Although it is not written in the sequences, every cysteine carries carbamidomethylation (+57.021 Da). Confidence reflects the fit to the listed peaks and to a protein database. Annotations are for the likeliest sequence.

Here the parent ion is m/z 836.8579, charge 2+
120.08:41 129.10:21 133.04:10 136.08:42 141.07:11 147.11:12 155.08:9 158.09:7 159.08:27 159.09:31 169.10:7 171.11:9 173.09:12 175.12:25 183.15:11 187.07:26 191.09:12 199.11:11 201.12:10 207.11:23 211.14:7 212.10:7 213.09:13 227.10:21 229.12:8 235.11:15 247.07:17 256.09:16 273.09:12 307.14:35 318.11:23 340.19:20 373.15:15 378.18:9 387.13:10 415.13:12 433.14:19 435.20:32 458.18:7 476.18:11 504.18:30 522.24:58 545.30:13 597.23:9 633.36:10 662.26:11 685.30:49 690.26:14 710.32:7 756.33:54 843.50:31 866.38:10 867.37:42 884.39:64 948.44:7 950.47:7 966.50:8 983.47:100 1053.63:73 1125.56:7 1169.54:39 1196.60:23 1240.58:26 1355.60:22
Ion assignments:
147.11: y1 +K
307.14: y2 +C
378.18: y3 +A
435.20: y4 +G
522.24: y5 +S
685.30: y6 +Y
756.33: y7 +A
884.39: y8 +Q
983.47: y9 +V
1169.54: y10 +W
1240.58: y11 +A
1355.60: y12 +D
187.07: b2 +N(+0.98)A
318.11: b3 +M
433.14: b4 +D
504.18: b5 +A
690.26: b6 +W
129.10: y1-18
866.38: y8-18
867.37: y8-17
415.13: b4-18
159.08: a2
476.18: a5
662.26: a6
247.07: int MD
133.04: imm(C(cam))
136.08: imm(Y)
159.09: imm(W)
Proposed peptides:
- N(+0.98)AMDAWVQAYSGACK (0.98)
Precursor mass error: -0.5 ppm
Matched intensity: 61%
Cleavages seen: 13 of 14
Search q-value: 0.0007
Protein: Phosphate-binding protein (pstS1, A0ABY3Z5U7)
Residues: 67-81
Organism: Streptomyces rimosus
Observed mass: 1671.701 Da
Order not fixed by the main ion series: N1-A2

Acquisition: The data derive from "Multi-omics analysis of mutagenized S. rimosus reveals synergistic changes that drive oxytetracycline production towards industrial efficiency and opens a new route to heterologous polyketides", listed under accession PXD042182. Sample source (organism): Streptomyces rimosus subsp. rimosus. Experimental condition: material: cells. The protease used was trypsin. Tandem mass spectra were obtained on Q Exactive HF. These are deconvoluted peaks, so an ion of higher charge, the precursor included, can appear at its 1+ m/z.